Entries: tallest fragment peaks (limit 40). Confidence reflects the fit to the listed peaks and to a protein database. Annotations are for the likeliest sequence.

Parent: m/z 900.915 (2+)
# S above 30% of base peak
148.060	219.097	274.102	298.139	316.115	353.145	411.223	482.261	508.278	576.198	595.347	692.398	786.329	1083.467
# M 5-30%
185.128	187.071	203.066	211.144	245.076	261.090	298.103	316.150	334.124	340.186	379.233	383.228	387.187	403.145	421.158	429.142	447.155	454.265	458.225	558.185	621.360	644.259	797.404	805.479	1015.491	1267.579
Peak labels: 148.060: y1 | 219.097: y2 | 334.124: y3 | 421.158: y4 | 1015.491: y10 | 245.076: b2 | 316.115: b3 | 447.155: b4 | 576.198: b5 | 786.329: b7 | 1083.467: b10 | 1267.579: b12 | 403.145: y4-H2O | 298.103: b3-H2O | 429.142: b4-H2O | 558.185: b5-H2O | 185.128: internal-IA | 187.071: internal-DA | 203.066: internal-SD | 211.144: internal-PL | 261.090: internal-ME | 274.102: internal-SDA | 298.139: internal-PAE | 316.150: internal-LSD | 340.186: internal-EPL | 379.233: internal-PLPA | 387.187: internal-ALSD | 411.223: internal-LPAE | 482.261: internal-PAEIA | 508.278: internal-PLPAE | 595.347: internal-PAEIAL | 621.360: internal-PLPAEI
Interpretation: EDAMEPLPAEIALSDAE, probability 99%
Molecular formula: C76H121N17O31S
Theoretical neutral mass: 1799.8135 Da
Source protein: DNA-directed RNA polymerase subunit beta' (rpoC, Q9AAU1)
Protein's organism: Caulobacter vibrioides
Observed mass: 1799.815 Da
Order not shown by the fragments: E1-D2, P6-L7, P8-E10, I11-A12

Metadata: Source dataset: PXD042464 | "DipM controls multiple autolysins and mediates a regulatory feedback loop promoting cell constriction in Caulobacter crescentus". Derived from Caulobacter vibrioides. Formaldehyde-crosslinked cells grown in M2G with xylose were lysed (French press, Triton X-100), anti-FLAG magnetic bead pull-down, on-bead trypsin digestion, C18 cleanup, LC-MS/MS on Q Exactive Plus. Recorded for this sample: strain: NA1000 derivative; material: cells; extract: anti-FLAG co-immunoprecipitation after formaldehyde crosslinking. For digestion, trypsin was used. Instrument: Q Exactive Plus, HCD.